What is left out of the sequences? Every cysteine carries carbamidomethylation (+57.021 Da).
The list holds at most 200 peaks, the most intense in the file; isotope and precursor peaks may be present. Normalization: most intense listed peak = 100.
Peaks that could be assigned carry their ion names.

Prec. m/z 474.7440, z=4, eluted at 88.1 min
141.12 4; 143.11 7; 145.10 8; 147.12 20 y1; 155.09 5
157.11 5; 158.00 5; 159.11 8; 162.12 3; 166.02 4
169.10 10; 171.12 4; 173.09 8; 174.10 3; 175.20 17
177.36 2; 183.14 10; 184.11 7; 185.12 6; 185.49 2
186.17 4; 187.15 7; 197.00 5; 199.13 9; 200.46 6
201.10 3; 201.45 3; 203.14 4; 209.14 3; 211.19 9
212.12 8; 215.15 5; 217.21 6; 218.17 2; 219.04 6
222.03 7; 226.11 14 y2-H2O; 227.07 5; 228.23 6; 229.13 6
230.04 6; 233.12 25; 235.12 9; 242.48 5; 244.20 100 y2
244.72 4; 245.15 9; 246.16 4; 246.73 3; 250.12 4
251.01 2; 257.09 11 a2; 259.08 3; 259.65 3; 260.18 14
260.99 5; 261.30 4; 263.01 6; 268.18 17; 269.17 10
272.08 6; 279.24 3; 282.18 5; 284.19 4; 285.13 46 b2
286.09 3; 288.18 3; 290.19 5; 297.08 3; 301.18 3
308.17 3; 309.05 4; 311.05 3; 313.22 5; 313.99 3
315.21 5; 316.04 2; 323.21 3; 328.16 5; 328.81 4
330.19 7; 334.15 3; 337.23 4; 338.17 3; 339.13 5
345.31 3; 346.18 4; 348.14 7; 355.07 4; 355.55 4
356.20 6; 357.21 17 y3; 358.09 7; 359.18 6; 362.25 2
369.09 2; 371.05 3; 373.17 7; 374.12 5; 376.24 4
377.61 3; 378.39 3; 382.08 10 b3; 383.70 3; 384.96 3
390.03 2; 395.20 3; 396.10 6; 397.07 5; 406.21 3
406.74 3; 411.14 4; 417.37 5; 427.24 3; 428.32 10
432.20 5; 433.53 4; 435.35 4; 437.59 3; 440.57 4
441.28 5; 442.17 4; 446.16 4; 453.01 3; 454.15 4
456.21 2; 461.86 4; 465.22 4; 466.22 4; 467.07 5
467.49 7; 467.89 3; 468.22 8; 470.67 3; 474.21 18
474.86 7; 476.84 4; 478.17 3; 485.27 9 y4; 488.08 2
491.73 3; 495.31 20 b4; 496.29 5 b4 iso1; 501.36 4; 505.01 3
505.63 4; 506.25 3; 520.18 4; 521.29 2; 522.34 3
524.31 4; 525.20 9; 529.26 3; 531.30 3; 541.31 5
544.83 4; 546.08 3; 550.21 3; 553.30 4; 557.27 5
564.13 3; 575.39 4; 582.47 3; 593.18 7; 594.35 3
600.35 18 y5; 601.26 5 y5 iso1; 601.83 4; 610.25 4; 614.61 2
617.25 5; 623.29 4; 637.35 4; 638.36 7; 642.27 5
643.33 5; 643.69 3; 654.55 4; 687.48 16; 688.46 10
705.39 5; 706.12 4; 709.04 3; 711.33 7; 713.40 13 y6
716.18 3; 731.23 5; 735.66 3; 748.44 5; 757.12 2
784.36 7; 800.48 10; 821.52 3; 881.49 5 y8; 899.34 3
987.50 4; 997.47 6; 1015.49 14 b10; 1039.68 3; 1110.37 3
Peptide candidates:
1. FHPLFSGDGGPAIDQIPK - confident
Modified residues: none
Share of listed intensity explained: 25%
Cleavages seen: 10 of 17
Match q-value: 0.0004
Stretches of unproven order: F1-H2, F5-G10, P11-A12

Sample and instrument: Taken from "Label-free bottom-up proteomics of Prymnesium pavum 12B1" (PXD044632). Organism(s): Prymnesium parvum. Conditions of this sample: strain: 12B1; material: lyophilized cell pellet; extract: tryptic peptides (urea/SDS lysate). The sample was digested using trypsin. The instrument in this experiment was Orbitrap Fusion; ions were fragmented by HCD. Low-resolution MS/MS; allow 0.5 m/z on fragment masses.